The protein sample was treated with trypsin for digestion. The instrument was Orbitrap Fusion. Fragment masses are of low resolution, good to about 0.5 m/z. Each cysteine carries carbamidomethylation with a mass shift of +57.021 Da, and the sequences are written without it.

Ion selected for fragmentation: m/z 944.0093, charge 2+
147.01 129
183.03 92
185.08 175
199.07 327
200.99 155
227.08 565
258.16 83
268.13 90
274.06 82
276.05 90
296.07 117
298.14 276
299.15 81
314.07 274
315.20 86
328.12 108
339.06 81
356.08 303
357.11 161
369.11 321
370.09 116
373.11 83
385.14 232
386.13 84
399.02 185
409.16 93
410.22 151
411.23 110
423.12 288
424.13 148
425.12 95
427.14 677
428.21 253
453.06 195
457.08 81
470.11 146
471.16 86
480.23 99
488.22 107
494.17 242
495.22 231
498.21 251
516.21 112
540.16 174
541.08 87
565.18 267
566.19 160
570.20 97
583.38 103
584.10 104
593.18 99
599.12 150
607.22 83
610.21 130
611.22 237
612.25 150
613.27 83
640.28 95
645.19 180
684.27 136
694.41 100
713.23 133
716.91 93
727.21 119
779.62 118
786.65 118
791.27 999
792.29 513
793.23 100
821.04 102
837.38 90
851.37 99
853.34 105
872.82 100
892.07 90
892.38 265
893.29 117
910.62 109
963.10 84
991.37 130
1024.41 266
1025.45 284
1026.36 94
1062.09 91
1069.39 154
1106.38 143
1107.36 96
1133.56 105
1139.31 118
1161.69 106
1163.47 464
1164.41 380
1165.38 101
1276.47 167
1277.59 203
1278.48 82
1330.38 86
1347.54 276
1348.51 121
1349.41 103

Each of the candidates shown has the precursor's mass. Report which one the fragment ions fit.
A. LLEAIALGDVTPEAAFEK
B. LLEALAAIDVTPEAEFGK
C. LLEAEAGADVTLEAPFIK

Candidate A, LLEAIALGDVTPEAAFEK.

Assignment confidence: almost certain
Ion assignments: y1 (147.01), y2 (276.05), y3 (423.12), y4 (494.17), y5 (565.18), y7 (791.27), y8 (892.38), y9 (991.37), y10 (1106.38), y11 (1163.47), y12 (1276.47), y13 (1347.54), b2 (227.08), b3 (356.08), b4 (427.14), b5 (540.16), b6 (611.22), b4-H2O (409.16), b6-H2O (593.18), a2 (199.07), a3 (328.12), b4 iso1 (428.21), y7 iso1 (792.29), y8 iso1 (893.29), y10 iso1 (1107.36), y11 iso1 (1164.41), y13 iso1 (1348.51)